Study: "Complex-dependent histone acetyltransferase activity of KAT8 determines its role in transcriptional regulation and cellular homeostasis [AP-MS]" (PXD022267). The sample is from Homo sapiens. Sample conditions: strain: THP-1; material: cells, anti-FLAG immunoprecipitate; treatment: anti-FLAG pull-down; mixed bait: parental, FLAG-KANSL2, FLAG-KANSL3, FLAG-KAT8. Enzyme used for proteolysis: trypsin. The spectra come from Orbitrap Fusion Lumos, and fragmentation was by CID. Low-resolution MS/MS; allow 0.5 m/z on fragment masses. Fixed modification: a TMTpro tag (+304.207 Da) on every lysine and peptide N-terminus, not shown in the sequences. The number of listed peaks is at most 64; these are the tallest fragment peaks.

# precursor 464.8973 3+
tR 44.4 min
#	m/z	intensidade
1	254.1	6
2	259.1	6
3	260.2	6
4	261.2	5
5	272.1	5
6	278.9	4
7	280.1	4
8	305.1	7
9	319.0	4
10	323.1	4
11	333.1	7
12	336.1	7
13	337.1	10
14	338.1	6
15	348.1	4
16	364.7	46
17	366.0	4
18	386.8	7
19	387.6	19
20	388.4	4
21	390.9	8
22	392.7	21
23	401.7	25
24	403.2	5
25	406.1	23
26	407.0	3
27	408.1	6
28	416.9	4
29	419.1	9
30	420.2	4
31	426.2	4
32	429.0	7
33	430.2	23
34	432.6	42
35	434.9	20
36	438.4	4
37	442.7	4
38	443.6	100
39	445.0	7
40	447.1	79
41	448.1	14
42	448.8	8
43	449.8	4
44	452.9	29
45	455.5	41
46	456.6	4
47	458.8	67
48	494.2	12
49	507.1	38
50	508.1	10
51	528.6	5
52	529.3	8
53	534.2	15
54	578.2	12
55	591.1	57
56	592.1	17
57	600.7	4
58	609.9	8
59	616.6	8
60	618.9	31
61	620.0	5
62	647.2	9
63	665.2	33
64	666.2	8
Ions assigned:
319.0: y3
406.1: y4
534.2: y5
591.1: y6
364.7: y7 2+
443.6: y9 2+
507.1: b2
578.2: b3
665.2: b4
401.7: b5 2+
430.2: b6 2+
494.2: b7 2+
609.9: b10 2+
647.2: b4-H2O
392.7: b5-H2O 2+
458.8: parent-H2O 3+
407.0: y4 iso1
508.1: b2 iso1
592.1: y6 iso1
666.2: b4 iso1
Top candidate: SDASHGQSGSR (prob. 0.99)
Modifications: only the fixed ones | Calculated mass: 1391.6714 Da | Intensity explained: 52% | Bonds covered: 8 of 10 | Organism: Homo sapiens | Observed mass: 1391.670 Da